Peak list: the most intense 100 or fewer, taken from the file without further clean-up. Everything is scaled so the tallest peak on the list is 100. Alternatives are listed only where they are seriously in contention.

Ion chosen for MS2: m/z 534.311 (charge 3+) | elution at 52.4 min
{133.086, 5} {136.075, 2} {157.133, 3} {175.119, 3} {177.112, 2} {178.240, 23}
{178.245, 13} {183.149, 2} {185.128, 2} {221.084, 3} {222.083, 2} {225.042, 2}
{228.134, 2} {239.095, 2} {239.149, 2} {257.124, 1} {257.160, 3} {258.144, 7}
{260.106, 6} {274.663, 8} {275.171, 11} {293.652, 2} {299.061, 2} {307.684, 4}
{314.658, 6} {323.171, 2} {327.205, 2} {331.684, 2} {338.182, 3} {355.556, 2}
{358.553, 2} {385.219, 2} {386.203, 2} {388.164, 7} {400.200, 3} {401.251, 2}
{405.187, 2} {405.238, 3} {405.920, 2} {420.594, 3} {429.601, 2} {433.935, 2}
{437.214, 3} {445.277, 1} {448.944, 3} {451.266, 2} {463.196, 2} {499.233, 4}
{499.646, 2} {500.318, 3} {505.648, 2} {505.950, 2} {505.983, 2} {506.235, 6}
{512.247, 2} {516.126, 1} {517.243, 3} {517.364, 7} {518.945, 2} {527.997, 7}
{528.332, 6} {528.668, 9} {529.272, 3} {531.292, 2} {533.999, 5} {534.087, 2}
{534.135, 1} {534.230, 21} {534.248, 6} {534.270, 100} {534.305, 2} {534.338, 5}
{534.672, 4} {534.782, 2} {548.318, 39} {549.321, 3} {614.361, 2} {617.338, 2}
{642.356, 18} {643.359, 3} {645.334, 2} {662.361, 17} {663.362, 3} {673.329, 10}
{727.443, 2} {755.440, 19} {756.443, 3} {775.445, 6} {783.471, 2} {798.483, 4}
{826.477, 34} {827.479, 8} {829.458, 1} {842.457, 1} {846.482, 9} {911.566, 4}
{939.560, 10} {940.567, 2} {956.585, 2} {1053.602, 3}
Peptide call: (+43.01)-TIRDIIALNPLYR, probability 0.75; alternatively anything else, probability 0.25
Neutral mass: 1599.911 Da
Fragment matches:
548.318  y4
826.477  b7
755.440  b6
642.356  b5
662.361  y5
939.560  b8
846.482  y7
274.663  y4(2+)
827.479  b7 isotope
258.144  b2
775.445  y6
798.483  a7
911.566  a8
1053.602  b9
338.182  y2
756.443  b6 isotope
529.272  b4
549.321  y4 isotope
175.119  y1
663.362  y5 isotope
643.359  b5 isotope
157.133  int(IA-CO)
451.266  y3
185.128  int(IA)
645.334  y5-NH3
940.567  b8 isotope
614.361  a5
531.292  y4-NH3
331.684  y5(2+)
136.075  imm(Y)
727.443  a6
228.134  int(LN)
385.219  int(IRD)
512.247  b4-NH3
323.171  y5-NH3(2+)
829.458  y7-NH3

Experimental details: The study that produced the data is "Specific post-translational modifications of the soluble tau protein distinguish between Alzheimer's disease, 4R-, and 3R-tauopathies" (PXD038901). Sample organism: Homo sapiens. Recorded for this sample: material: post mortem brain cortex. Cleavage enzyme: trypsin. MS instrument: Orbitrap Fusion Lumos | fragmentation: HCD.